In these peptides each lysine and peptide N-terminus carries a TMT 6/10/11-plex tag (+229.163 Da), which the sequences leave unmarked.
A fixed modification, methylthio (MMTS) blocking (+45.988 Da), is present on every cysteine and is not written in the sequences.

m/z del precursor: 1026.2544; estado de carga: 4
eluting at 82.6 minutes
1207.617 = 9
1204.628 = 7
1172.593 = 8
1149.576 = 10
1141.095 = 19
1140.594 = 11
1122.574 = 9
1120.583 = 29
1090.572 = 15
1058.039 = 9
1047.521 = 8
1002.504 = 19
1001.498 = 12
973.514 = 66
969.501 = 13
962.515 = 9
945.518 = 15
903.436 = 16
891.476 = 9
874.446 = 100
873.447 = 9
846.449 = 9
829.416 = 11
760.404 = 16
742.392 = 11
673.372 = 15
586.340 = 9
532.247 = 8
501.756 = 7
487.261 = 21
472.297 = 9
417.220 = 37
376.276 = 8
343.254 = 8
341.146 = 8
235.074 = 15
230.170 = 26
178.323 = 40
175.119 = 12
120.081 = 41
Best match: IEGGSSNVFSM(+15.99)FEQTQIQEFKEAFTIM(+15.99)DQNR (confident)
Calculated mass: 4100.9865 Da | Error: +0.5 ppm | Backbone bonds with an ion: 15 of 30 | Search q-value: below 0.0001 | Protein's organism: Mus musculus | Measured neutral mass: 4100.988 Da | Order not fixed by the main ion series: M11-Q14, T15-Q16, Q18-M27, Q29-N30
Assigned peaks: [(120.081, "immonium F"), (175.119, "y1"), (230.170, "tag ion"), (235.074, "SM(+15.99) internal"), (343.254, "b1"), (417.220, "y3"), (472.297, "b2"), (532.247, "y4"), (586.340, "b4"), (673.372, "b5"), (742.392, "b6-H2O"), (760.404, "b6"), (829.416, "y7-CH4SO"), (846.449, "a7"), (874.446, "b7"), (945.518, "a8"), (969.501, "y14-CH4SO++"), (973.514, "b8"), (1001.498, "y14++"), (1047.521, "y9-CH4SO"), (1058.039, "y15++"), (1120.583, "b9"), (1140.594, "y17-CH4SO++"), (1141.095, "y17-CH4SO++ iso1"), (1172.593, "y17++"), (1207.617, "b10")]

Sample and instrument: Sample organism: Mus musculus. Experimental condition: strain: C57BL/6J; material: quadriceps muscle; extract: TiO2 phosphopeptide enrichment (acetyl-lysine flow-through); sex: male; mixed groups: young, aged, aged + Corylin, pooled reference. Proteins were cut into peptides with trypsin. Instrument = Orbitrap Fusion Lumos.